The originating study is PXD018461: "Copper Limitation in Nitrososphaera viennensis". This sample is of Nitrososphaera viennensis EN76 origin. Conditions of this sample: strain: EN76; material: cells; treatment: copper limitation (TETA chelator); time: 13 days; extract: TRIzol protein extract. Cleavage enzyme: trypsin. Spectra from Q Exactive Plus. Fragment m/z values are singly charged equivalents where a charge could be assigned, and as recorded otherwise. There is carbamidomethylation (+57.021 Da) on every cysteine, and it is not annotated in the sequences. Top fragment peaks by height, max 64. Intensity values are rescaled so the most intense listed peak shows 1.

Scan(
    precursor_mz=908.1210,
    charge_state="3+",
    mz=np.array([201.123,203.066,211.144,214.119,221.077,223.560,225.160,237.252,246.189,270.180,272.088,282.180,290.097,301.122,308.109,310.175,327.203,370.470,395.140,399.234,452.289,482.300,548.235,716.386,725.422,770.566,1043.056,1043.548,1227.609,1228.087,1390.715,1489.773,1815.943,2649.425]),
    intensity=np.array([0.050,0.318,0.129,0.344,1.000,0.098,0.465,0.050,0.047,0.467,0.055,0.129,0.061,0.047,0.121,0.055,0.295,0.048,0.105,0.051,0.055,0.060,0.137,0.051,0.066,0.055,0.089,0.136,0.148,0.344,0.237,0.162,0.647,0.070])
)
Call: VAVPLATVKDALKDDPTFSDLMSSSD, probability 60%; alternatively none of these, probability 40%
Precursor neutral mass: 2721.341 Da
Fragment assignments:
221.08 y2 +SD
308.11 y3 +S
395.14 y4 +S
270.18 b3 +VAV
203.07 y2-H2O
290.10 y3-H2O
282.18 int PLA
482.30 int PLATV
548.24 int PTFSD